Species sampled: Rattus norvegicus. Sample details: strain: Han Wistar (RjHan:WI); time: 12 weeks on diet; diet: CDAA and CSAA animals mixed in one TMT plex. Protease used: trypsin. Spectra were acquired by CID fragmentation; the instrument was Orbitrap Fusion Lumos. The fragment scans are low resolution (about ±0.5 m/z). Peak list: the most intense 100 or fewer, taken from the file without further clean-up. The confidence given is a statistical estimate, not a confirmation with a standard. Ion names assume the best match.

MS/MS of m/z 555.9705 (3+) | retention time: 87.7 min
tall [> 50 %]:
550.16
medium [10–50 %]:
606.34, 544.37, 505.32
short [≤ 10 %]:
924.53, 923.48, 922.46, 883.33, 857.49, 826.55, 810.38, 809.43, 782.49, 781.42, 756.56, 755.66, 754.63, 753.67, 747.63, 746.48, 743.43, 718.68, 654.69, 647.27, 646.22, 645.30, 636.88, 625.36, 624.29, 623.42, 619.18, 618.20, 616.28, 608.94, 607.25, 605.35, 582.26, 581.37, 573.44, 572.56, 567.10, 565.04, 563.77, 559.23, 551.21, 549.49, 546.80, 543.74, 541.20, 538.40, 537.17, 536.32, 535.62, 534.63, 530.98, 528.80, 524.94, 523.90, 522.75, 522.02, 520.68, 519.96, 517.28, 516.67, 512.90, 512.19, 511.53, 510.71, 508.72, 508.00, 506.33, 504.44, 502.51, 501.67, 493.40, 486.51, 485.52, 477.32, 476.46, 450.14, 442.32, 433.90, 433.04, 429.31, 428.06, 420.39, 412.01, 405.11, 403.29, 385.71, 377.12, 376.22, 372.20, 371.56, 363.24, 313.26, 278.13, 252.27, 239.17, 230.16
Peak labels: 372.20 is y4++, 376.22 is y1, 377.12 is y1 13C, 429.31 is y5++, 505.32 is y2, 506.33 is y2 13C, 510.71 is y6++, 530.98 is b7++, 550.16 is precursor-H2O+++, 581.37 is b8++, 606.34 is y3, 607.25 is y3 13C, 636.88 is b9-H2O++, 646.22 is b4 or b9++, 743.43 is y4, 809.43 is b5, 810.38 is b5 13C, 923.48 is b6, 924.53 is b6 13C
Rank 1: [+229.1629]-GYPVYNHTEK[+229.1629]
Match confidence: confident
Formula: C71[13C]8H118N16[15N]2O21
Theoretical neutral mass: 1664.8928 Da
Mass error: -1.9 ppm
Explained intensity: 59%
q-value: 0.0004
Source protein: Glycine N-acyltransferase-like protein (Glyatl1, B1H250)
Residues: 258-267